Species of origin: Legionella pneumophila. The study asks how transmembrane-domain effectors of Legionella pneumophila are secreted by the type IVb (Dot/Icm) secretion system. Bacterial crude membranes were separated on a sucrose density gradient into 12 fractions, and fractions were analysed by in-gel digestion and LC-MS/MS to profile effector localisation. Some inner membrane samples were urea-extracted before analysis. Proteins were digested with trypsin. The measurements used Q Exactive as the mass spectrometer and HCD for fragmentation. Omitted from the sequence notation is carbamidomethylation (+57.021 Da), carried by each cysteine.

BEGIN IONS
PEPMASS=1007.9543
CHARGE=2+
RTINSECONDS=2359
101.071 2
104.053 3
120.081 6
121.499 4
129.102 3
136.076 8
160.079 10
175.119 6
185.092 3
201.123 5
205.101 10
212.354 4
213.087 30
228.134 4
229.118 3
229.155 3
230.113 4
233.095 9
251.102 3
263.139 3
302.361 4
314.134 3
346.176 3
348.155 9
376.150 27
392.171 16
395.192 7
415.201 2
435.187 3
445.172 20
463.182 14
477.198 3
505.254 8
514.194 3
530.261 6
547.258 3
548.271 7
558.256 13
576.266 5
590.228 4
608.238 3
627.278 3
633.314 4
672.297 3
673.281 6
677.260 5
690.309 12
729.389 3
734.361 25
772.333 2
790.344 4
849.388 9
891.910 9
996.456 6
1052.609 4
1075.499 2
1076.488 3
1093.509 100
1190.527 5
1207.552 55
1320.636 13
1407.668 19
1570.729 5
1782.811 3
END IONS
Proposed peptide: MTPDYSINPFDTQLGCR
Posterior probability: 99%
Molecular formula: C86H131N23O29S2
Precursor error: +0.8 ppm
Explained intensity: 82%
Bonds covered: 13 of 16
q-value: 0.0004
Precursor neutral mass: 2013.894 Da
Residues whose order the peaks leave open: M1-T2, P3-D4, G15-C16
Fragment ions:
101.071 imm(Q)
104.053 imm(M)
120.081 imm(F)
136.076 imm(Y)
175.119 y1
185.092 internal PD-CO
201.123 internal SI
205.101 a2
213.087 internal PD
228.134 internal IN
230.113 internal TQ
233.095 b2
251.102 internal YS
314.134 internal TPD
376.150 internal PDY
392.171 y3
445.172 b4
463.182 internal PDYS
477.198 internal TPDY
505.254 y4
547.258 y9^2+
576.266 internal PDYSI
590.228 b5-H2O
608.238 b5
633.314 y5
677.260 b6-H2O
690.309 internal PDYSIN
734.361 y6
790.344 b7-H2O
849.388 y7
891.910 y15^2+
996.456 y8
1075.499 y9-H2O
1076.488 y9-NH3
1093.509 y9
1190.527 y10-NH3
1207.552 y10
1320.636 y11
1407.668 y12
1570.729 y13
1782.811 y15